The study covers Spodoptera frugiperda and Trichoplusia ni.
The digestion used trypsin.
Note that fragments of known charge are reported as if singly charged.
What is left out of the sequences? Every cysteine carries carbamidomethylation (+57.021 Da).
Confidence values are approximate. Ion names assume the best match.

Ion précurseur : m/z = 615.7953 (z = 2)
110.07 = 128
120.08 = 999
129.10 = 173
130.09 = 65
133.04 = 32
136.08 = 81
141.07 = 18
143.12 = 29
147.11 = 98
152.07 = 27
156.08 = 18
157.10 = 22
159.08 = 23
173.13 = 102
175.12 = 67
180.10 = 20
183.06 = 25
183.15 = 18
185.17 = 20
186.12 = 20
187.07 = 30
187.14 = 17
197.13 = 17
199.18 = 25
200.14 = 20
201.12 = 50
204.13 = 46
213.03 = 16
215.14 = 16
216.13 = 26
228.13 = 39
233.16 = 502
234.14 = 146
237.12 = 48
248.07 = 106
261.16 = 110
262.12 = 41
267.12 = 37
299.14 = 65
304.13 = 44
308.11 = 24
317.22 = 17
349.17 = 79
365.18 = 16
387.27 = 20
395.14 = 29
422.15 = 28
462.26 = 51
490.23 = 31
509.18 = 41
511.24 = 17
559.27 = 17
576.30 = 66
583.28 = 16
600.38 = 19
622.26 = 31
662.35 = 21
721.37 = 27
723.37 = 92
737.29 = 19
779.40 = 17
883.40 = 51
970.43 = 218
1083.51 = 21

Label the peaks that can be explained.
120.08 -> immonium F, 129.10 -> y1-H2O, 130.09 -> y1-NH3, 133.04 -> immonium C(cam), 147.11 -> y1, 173.13 -> int LS-CO, 200.14 -> int NL-CO, 201.12 -> int LS, 216.13 -> y2-H2O, 228.13 -> int NL, 233.16 -> a2, 234.14 -> y2, 248.07 -> int SC, 261.16 -> b2, 262.12 -> int FN, 308.11 -> int CF, 349.17 -> y3, 395.14 -> int SCF, 422.15 -> int CFN, 462.26 -> y4, 490.23 -> int FNLD, 509.18 -> int SCFN, 576.30 -> y5, 723.37 -> y6, 883.40 -> y7, 970.43 -> y8, 1083.51 -> y9

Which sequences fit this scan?
FLSCFNLDSK, confident, 99%

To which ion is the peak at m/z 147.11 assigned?
m/z 147.11 = y1; the last residue (K), charge 1+.

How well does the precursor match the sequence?
The calculated m/z comes out at 615.7948, for an error of +0.8 ppm.